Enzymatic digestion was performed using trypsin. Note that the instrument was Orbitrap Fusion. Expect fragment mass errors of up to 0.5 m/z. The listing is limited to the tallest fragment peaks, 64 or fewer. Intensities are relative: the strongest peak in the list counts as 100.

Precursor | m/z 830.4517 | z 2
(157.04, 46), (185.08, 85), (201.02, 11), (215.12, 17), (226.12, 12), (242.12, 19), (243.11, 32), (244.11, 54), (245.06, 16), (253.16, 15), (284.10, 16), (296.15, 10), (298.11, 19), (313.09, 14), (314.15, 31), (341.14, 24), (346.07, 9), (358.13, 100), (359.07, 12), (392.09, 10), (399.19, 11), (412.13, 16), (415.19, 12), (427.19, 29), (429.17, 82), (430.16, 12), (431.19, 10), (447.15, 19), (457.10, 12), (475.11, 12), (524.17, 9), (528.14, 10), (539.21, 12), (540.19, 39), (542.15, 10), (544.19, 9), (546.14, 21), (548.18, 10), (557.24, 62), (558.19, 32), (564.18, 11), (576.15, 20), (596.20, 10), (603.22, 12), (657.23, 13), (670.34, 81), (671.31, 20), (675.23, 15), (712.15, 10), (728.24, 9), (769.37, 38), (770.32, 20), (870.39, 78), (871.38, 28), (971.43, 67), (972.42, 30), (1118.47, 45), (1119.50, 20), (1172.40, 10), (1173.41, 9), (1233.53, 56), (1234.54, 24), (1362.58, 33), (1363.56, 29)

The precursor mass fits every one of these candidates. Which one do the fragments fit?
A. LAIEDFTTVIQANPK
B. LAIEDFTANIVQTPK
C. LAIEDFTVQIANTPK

A, LAIEDFTTVIQANPK. Matched b and y ions stand at 15 for A, 10 for B and 10 for C.

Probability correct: 99%
Peak labels:
157.04 a2
185.08 b2
226.12 y2-H2O
244.11 y2
298.11 b3
341.14 y3-NH3
358.13 y3
359.07 y3 13C
399.19 a4
412.13 y4-NH3
427.19 b4
429.17 y4
430.16 y4 13C
524.17 b5-H2O
539.21 y5-H2O
540.19 y5-NH3
542.15 b5
557.24 y5
670.34 y6
769.37 y7
770.32 y7 13C
870.39 y8
871.38 y8 13C
971.43 y9
1118.47 y10
1119.50 y10 13C
1233.53 y11
1234.54 y11 13C
1362.58 y12
1363.56 y12 13C